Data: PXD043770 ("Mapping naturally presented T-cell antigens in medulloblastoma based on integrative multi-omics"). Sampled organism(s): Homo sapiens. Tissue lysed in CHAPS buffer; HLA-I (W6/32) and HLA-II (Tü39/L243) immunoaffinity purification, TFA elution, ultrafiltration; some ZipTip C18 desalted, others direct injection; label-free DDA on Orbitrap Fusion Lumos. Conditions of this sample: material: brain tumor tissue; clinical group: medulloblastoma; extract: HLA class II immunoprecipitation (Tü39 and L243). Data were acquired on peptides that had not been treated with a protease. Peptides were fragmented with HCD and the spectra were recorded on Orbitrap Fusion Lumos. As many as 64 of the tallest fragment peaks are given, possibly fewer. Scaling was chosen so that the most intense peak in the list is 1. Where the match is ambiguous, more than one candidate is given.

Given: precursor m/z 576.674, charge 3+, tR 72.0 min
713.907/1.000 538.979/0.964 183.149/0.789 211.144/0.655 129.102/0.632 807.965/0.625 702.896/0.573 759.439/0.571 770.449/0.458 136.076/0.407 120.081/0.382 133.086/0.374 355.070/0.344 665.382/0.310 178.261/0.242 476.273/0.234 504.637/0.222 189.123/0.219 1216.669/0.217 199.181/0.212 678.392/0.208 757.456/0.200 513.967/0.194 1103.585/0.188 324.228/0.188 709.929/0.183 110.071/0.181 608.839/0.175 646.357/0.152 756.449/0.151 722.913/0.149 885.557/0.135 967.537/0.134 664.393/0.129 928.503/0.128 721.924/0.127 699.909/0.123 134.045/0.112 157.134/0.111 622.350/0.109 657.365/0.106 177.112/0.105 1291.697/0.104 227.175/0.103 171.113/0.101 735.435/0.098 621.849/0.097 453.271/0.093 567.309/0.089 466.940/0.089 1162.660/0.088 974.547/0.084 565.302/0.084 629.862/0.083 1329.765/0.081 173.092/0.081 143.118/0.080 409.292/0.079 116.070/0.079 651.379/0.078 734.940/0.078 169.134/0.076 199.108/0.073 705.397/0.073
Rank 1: LPIIENYKDRLLAIG
Posterior probability: 0.99
Modifications: none | Matched intensity: 46% | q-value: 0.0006 | Source protein: Deoxyribonuclease TATDN3 (TATDN3, Q17R31) | Position in protein: 92-106 | Organism: Homo sapiens | Neutral mass: 1727.000 Da
Assignments: {"imm Y": 136.076, "y2-H2O": 171.113, "a2": 183.149, "y2": 189.123, "b2": 211.144, "b3": 324.228, "internal-PIIE": 453.271, "y14(3+)": 538.979, "b10(2+)": 621.849, "b10(2+) iso1": 622.350, "y11(2+)": 646.357, "b11(2+)": 678.392, "y12(2+)": 702.896, "y7": 757.456, "y13(2+)": 759.439, "b13(2+)": 770.449, "y14(2+)": 807.965, "y8": 885.557, "y10": 1162.660, "y11": 1291.697}